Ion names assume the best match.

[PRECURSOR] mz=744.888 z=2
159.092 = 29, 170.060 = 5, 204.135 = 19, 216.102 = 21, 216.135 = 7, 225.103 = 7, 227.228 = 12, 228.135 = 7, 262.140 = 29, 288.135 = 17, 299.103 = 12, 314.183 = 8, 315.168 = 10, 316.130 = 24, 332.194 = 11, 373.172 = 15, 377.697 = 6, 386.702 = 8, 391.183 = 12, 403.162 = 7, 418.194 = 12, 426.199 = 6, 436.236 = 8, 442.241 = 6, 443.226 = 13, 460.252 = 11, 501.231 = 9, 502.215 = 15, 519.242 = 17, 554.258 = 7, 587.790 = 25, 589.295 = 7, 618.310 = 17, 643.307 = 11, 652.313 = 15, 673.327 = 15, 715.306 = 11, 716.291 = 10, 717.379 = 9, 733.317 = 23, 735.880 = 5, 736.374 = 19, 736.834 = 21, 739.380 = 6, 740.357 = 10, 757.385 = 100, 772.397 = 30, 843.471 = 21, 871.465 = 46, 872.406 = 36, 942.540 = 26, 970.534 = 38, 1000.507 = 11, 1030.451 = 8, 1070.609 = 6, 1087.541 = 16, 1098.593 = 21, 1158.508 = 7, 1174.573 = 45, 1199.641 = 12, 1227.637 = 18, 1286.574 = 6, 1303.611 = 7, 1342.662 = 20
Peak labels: {"262.140": "y2", "391.183": "y3", "519.242": "y4", "618.310": "y5", "717.379": "y6", "673.327": "b6", "772.397": "b7", "386.702": "b7²⁺", "871.465": "b8", "436.236": "b8²⁺", "970.534": "b9", "1098.593": "b10", "1227.637": "b11", "1342.662": "b12", "373.172": "y3-H2O", "501.231": "y4-H2O", "502.215": "y4-NH3", "377.697": "b7-H2O²⁺", "843.471": "a8", "942.540": "a9", "1199.641": "a11", "735.880": "p-H2O²⁺", "736.374": "p-NH3²⁺", "315.168": "internal-NTV"}
Candidates, best first:
1. REATNTVVVQEDK | almost certain
Mods: none
Elemental formula: C61H105N19O24
Protein's organism: Danio rerio
Stretches of unproven order: R1-T6
Likely also present: WESSKDPAEQQGK (2+, m/z 745.35): y2 204.135, b2 316.130, y3 332.194, b3 403.162, y4 460.252, y5 589.295, b6 733.317, y7 757.385, y9 1000.507, b9 1030.451, y10 1087.541, b10 1158.508, y11 1174.573, b11 1286.574, y12 1303.611

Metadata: The sample originates from Danio rerio. The study asks how the germline-specific cap-binding protein eIF4E1b stores and represses maternal mRNAs in zebrafish. Interaction partners were identified by anti-GFP immunoprecipitation with mass spectrometry from oocytes and embryos expressing GFP-tagged eIF4E1b or eIF4E1c, with wild-type lysates as bead controls. TMT proteomics of embryo stages and proteomics of mutant gonads were also performed. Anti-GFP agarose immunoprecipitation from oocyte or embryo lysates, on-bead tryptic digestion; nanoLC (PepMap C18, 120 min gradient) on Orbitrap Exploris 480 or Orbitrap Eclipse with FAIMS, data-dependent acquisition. Proteins were digested with trypsin. Fragmentation = HCD.